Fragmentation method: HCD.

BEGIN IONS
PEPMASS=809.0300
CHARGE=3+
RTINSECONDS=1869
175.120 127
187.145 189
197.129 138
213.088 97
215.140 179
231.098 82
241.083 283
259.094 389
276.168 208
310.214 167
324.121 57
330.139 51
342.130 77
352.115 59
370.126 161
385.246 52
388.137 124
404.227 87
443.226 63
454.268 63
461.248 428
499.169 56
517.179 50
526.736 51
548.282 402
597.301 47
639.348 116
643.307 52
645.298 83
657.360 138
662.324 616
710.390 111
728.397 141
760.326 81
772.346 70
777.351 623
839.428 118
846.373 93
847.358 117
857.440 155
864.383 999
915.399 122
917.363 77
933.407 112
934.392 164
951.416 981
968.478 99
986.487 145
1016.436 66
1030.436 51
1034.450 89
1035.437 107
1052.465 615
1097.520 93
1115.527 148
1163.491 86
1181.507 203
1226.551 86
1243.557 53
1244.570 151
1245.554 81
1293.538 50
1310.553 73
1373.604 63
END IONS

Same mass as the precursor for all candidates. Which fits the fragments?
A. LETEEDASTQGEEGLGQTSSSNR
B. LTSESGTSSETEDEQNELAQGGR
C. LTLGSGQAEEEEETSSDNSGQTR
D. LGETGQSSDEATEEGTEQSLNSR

Choice C (LTLGSGQAEEEEETSSDNSGQTR). How many b and y ions match? 1 for A, 2 for B, 22 for C and 1 for D.

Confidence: 99%
Peak identities:
y_1 175.120
a_2 187.145
b_2-H2O 197.129
int(ET-H2O) 213.088
b_2 215.140
int(ET) 231.098
int(EE-H2O) 241.083
int(EE) 259.094
y_2 276.168
b_3-H2O 310.214
int(EEE-H2O) 370.126
b_4 385.246
int(EEE) 388.137
y_3 404.227
b_5-H2O 454.268
y_4 461.248
int(EEEE) 517.179
y_10^2 526.736
y_5 548.282
b_7-H2O 639.348
y_6-NH3 645.298
b_7 657.360
y_6 662.324
b_8-H2O 710.390
b_8 728.397
y_7-NH3 760.326
y_7 777.351
b_9-H2O 839.428
y_8-H2O 846.373
y_8-NH3 847.358
b_9 857.440
y_8 864.383
y_9-H2O 933.407
y_9-NH3 934.392
y_9 951.416
b_10-H2O 968.478
b_10 986.487
y_10-H2O 1034.450
y_10-NH3 1035.437
y_10 1052.465
b_11-H2O 1097.520
b_11 1115.527
y_11-H2O 1163.491
y_11 1181.507
b_12-H2O 1226.551
b_12 1244.570
y_12 1310.553
b_13 1373.604